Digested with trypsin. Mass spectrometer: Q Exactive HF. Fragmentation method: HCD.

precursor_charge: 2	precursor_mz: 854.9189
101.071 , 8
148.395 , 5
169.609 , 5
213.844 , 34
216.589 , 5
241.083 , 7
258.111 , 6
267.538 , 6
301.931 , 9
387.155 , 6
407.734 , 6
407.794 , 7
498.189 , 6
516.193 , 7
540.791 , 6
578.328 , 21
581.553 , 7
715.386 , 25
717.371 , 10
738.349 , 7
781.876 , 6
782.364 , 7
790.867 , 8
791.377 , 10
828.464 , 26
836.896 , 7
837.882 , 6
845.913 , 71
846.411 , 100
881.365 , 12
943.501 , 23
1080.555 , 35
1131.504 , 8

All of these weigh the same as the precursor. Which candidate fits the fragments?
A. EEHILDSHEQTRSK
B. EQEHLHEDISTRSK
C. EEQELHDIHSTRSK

It's C: EEQELHDIHSTRSK. Tally of matched b and y ions: 2 for A, 6 for B and 12 for C.

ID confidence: 99%
Peaks accounted for:
101.071,imm. Q
241.083,b2-H2O
258.111,EQ internal
387.155,b3
498.189,b4-H2O
516.193,b4
540.791,y9²⁺
578.328,y5
715.386,y6
717.371,y12-NH3²⁺
738.349,b12²⁺
781.876,b13²⁺
828.464,y7
845.913,prec-H2O²⁺
846.411,prec-NH3²⁺
881.365,b7
943.501,y8
1080.555,y9
1131.504,b9